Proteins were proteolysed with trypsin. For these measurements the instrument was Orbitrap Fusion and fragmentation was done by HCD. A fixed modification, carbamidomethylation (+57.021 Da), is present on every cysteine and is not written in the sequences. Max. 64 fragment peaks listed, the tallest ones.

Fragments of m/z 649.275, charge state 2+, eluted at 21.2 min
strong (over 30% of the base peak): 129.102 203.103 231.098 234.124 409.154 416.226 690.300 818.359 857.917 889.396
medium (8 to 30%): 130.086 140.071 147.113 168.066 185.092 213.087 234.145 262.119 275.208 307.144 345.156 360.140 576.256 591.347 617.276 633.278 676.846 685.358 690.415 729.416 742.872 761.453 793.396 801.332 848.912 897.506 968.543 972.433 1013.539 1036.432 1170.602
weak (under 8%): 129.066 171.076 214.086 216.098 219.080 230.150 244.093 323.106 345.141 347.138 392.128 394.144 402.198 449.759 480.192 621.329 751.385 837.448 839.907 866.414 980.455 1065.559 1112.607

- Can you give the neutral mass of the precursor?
  That works out to 1296.535 Da: (m/z − 1.00728) × 2.

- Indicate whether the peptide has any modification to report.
  The answer is yes: oxidation on M3.

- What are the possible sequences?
  NFM[Oxidation]AQGGCPSGR
Chance of being right: 0.99

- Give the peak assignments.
  - 234.124: a_2
- 262.119: b_2
- 345.156: b_3-64
- 347.138: internal M[Oxidation]AQ
- 392.128: b_3-17
- 409.154: b_3
- 416.226: y_4
- 480.192: b_4
- 576.256: y_5
- 617.276: precursor-64(2+)
- 633.278: y_6
- 690.300: y_7
- 801.332: y_8-17
- 818.359: y_8
- 889.396: y_9
- 972.433: y_10-64
- 1036.432: y_10
Likely interfering peptide: KSDAPAPAVVESK (2+, m/z 649.85): y_1 147.113, y_2 234.145, b_4 402.198, y_7 729.416, b_9 837.448, y_9 897.506, y_10 968.543, b_11 1065.559, y_12 1170.602